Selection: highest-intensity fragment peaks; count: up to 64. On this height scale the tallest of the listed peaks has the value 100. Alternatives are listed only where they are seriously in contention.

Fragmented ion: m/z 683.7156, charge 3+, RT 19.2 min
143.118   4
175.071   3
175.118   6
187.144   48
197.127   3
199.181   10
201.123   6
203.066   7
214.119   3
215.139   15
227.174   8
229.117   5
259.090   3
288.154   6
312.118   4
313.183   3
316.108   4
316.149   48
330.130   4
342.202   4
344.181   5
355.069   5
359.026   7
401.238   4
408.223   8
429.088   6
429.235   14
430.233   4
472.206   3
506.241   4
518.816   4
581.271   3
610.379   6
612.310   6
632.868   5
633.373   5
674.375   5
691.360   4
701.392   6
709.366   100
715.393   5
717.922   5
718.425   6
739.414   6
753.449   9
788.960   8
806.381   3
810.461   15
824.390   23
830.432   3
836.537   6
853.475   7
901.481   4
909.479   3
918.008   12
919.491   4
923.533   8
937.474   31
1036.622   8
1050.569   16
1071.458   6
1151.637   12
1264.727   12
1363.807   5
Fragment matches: y1 175.118, y5 610.379, y6 739.414, y7 810.461, y8 923.533, y9 1036.622, y9++ 518.816, y10 1151.637, y11 1264.727, y11++ 632.868, y12 1363.807, y13++ 717.922, y14++ 753.449, y15++ 788.960, y16++ 853.475, y17++ 918.008, b2 215.139, b3 344.181, y17-NH3++ 909.479, b2-H2O 197.127, a2 187.144, AAA internal 214.119, EEA-H2O internal 312.118, EEA internal 330.130, IDL internal 342.202, y11++ iso1 633.373, y13++ iso1 718.425
Top hit: TLEEAAAVIDLLAEHGLKR - 50%; TLEEAAAVIDILAEHGLKR - 50%
Leucine and isoleucine cannot be told apart here.
Observed mass: 2048.125 Da

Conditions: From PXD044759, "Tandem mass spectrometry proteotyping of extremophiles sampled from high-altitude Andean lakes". Protease used: trypsin. Instrument for these spectra: Q Exactive HF.